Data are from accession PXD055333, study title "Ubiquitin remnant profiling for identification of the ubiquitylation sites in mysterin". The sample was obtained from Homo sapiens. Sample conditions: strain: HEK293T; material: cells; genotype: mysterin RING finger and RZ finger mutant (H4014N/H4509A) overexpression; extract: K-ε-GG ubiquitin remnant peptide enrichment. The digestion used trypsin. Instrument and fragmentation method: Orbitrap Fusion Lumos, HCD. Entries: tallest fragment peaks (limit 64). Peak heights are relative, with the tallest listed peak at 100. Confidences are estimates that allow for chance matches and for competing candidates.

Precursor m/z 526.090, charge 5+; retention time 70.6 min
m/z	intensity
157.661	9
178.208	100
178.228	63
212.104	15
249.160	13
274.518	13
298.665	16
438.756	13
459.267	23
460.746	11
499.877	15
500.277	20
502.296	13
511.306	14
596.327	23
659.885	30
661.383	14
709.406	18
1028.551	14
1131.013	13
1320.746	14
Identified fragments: 459.267 y4, 596.327 y5 +H, 298.665 y5++, 709.406 y6 +I, 511.306 y9++ +QAL, 659.885 y12++ +PSI, 661.383 y17+++, 438.756 y8-NH3++, 212.104 b2-H2O
Best candidate: QTTSNLGHLNK[+114.0429]PSIQALIHGLNR
Posterior probability: 90%
Share of listed intensity explained: 36%
Bonds covered: 6 of 22
Protein match: 26S proteasome non-ATPase regulatory subunit 14 (PSMD14, O00487)
Protein positions: 176-198
Measured neutral mass: 2625.414 Da